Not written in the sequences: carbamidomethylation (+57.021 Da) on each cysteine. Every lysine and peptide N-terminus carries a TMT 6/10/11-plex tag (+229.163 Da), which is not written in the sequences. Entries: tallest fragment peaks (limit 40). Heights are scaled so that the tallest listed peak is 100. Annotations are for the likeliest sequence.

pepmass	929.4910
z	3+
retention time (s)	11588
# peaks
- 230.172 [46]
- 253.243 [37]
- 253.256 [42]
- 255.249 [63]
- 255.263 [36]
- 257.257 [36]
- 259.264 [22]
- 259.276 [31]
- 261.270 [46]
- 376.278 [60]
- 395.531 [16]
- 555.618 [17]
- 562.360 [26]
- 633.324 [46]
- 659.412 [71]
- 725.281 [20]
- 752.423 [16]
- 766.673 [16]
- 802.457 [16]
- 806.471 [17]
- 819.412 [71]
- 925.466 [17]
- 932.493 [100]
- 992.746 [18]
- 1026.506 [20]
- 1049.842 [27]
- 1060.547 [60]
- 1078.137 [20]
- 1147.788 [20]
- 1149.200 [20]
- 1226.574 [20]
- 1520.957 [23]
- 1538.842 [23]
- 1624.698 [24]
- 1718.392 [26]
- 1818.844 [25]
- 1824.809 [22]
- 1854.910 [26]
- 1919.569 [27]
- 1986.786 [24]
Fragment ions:
- y1 +K, 376.278
- y2 +W, 562.360
- y3 +P, 659.412
- y4 +F, 806.471
- b4, 633.324
- b5 +W, 819.412
- b6 +L, 932.493
- b7 +Q, 1060.547
- tag ion, 230.172
Proposed sequence: QMGSWLQVNSEAIYGSFPWK
Confidence in the match: probable
Modified residues: only the fixed ones
Calculated mass: 2785.4304 Da
Precursor error: +7.5 ppm
Explained intensity: 38%
Backbone bonds with an ion: 8 of 19
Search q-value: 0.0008
Source protein: alpha-L-fucosidase (MGAL_10B023659, A0A8B6H9T5)
Stretches of unproven order: Q1-S4, V8-S16

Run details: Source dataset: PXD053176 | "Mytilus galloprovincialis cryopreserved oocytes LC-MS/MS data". Organism: Mytilus galloprovincialis. Recorded for this sample: material: oocytes; multiplexed conditions: seawater control, DMSO 1.5 M, ethylene glycol 1.5 M, each cryoprotectant with flash freezing or monitored slow freezing; fraction: 8. Proteins were subjected to digestion with trypsin. Measurements were performed with LTQ Orbitrap Elite as the instrument.